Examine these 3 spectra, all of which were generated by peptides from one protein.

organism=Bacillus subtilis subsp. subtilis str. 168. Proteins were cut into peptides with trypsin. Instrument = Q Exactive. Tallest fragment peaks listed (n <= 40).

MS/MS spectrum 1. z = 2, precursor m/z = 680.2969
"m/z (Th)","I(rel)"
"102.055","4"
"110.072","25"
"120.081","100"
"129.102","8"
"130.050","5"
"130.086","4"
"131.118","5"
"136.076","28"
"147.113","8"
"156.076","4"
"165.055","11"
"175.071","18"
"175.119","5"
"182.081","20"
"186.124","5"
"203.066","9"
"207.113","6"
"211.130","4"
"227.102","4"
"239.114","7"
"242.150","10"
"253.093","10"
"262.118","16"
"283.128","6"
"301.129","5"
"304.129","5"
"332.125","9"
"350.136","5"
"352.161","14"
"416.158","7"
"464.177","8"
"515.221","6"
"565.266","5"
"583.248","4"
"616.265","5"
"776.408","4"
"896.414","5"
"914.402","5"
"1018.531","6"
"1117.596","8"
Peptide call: DSFNVVDHYTY (almost certain)
Peak annotations: 120.081 Imm-F; 136.076 Imm-Y; 110.072 Imm-H; 182.081 y1; 175.071 a2; 262.118 internal FN; 352.161 internal VDH; 253.093 internal DH; 332.125 b3-18; 203.066 b2; 464.177 b4; 416.158 internal DHY; 283.128 y2; 515.221 internal VDHY; 896.414 y7; 350.136 b3; 914.402 b8; 301.129 internal HY; 583.248 y4

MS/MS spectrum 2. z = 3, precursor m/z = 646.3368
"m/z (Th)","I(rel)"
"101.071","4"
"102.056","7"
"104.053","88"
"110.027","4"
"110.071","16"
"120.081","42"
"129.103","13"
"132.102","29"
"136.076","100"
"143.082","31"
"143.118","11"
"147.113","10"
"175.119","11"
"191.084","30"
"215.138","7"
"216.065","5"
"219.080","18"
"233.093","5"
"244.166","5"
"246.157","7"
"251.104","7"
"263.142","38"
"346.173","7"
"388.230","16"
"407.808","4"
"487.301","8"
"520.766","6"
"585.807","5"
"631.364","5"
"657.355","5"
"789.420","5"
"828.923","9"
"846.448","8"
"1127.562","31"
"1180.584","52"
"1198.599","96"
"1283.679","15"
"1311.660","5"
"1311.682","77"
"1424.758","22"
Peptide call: DRFVLSAGHGSALLYSML (almost certain)
Peak annotations: 136.076 Imm-Y; 1198.599 b12; 104.053 Imm-M; 1311.682 b13; 1180.584 b12-18; 120.081 Imm-F; 263.142 y2; 1127.562 b11; 191.084 internal SM-28; 132.102 y1; 1424.758 b14; 219.080 internal SM; 110.071 Imm-H; 1283.679 a13; 828.923 b16-18(2+); 846.448 b8; 251.104 internal YS; 520.766 b10(2+); 233.093 internal YS-18; 789.420 b7

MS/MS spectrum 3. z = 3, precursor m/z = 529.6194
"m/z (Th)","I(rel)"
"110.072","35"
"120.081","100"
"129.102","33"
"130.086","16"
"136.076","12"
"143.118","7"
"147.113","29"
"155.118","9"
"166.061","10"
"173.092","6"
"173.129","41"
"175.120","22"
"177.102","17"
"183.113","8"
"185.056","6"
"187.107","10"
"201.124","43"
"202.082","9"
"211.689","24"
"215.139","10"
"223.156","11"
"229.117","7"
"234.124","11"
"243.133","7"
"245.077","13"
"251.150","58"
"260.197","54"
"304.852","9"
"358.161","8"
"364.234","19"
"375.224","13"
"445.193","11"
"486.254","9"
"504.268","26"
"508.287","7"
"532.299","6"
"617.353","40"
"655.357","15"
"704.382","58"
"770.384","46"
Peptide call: LHLSGFDLSIEDLK (almost certain)
Peak annotations: 120.081 Imm-F; 251.150 b2; 704.382 y6; 260.197 y2; 770.384 b7; 201.124 internal LS; 173.129 internal LS-28; 617.353 y5; 110.072 Imm-H; 129.102 y1-18; 147.113 y1; 504.268 y4; 364.234 b3; 130.086 y1-17; 655.357 b6; 375.224 y3; 245.077 internal ED; 223.156 a2; 445.193 internal SIED; 215.139 internal IE-28; 486.254 y4-18; 358.161 internal IED; 183.113 internal LS-18; 229.117 internal DL; 243.133 internal IE; 508.287 b5

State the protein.
Transketolase (tkt, P45694).

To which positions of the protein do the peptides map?
DRFVLSAGHGSALLYSML (59-76), LHLSGFDLSIEDLK (76-89), DSFNVVDHYTY (141-151).

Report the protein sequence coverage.
Sequence coverage: 42/667 residues, 6%.